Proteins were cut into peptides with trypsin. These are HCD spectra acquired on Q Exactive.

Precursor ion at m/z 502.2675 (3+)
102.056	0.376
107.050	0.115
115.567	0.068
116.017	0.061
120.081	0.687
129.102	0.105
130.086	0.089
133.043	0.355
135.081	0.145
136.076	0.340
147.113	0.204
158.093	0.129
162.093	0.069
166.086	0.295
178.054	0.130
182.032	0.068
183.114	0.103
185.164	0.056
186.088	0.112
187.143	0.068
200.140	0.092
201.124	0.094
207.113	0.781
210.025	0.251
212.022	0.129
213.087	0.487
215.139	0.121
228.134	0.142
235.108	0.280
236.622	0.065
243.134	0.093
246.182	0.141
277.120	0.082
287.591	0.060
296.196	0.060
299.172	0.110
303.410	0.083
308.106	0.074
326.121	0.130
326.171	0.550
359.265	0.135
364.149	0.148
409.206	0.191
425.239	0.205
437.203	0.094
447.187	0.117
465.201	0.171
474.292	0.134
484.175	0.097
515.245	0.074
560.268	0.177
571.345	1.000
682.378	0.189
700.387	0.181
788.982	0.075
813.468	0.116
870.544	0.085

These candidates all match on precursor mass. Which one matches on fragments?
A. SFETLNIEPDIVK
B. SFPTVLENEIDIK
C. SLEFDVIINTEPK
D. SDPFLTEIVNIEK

A, SFETLNIEPDIVK. Totals of matched b and y ions: 10 for A, 2 for B, 2 for C and 3 for D.

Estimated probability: 0.99
Peak identities: y1 = 147.113 | y2 = 246.182 | y3 = 359.265 | y4 = 474.292 | y5 = 571.345 | y6 = 700.387 | y7 = 813.468 | b2 = 235.108 | b3 = 364.149 | b4 = 465.201 | y1-H2O = 129.102 | y1-NH3 = 130.086 | y6-H2O = 682.378 | b4-H2O = 447.187 | b5-H2O = 560.268 | a2 = 207.113 | a4 = 437.203 | int TL-CO = 187.143 | int LN-CO = 200.140 | int PD = 213.087 | int TL = 215.139 | int LN = 228.134 | int IE = 243.134 | int FE = 277.120 | int PDI = 326.171 | int PDIV = 425.239 | imm E = 102.056 | imm F = 120.081